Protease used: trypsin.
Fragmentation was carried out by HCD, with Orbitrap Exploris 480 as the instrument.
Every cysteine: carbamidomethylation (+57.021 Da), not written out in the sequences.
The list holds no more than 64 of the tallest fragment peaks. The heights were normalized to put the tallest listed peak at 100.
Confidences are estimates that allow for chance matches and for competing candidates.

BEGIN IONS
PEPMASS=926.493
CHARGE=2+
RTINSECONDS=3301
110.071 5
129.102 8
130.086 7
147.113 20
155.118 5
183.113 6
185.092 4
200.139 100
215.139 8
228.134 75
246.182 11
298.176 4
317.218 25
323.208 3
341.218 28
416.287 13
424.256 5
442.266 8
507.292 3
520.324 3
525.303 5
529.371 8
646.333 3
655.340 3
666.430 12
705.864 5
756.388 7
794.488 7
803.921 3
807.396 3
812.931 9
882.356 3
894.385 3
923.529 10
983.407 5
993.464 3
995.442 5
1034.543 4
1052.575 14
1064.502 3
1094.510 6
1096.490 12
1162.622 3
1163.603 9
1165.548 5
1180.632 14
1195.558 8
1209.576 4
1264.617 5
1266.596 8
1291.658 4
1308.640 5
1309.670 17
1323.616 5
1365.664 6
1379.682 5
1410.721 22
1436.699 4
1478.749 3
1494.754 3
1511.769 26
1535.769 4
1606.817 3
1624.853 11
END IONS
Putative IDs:
1. NILTTEQEEQHLVAVK (prob. 0.99)
Formula: C80H134N22O28
Monoisotopic mass: 1850.9738 Da
Intensity explained: 81%
Precursor neutral mass: 1850.971 Da
Residues the ladder does not order: N1-I2
Peak identities: 110.071 -> Imm-H; 129.102 -> y1-H2O; 130.086 -> y1-NH3; 147.113 -> y1; 200.139 -> a2; 215.139 -> internal LT; 228.134 -> b2; 246.182 -> y2; 317.218 -> y3; 323.208 -> b3-H2O; 341.218 -> b3; 416.287 -> y4; 424.256 -> b4-H2O; 442.266 -> b4; 525.303 -> b5-H2O; 529.371 -> y5; 646.333 -> y11-H2O 2+; 655.340 -> y11 2+; 666.430 -> y6; 705.864 -> y12 2+; 756.388 -> y13 2+; 794.488 -> y7; 812.931 -> y14 2+; 923.529 -> y8; 1052.575 -> y9; 1162.622 -> y10-H2O; 1163.603 -> y10-NH3; 1180.632 -> y10; 1291.658 -> y11-H2O; 1309.670 -> y11; 1323.616 -> b11; 1410.721 -> y12; 1436.699 -> b12; 1494.754 -> y13-NH3; 1511.769 -> y13; 1535.769 -> b13; 1606.817 -> b14; 1624.853 -> y14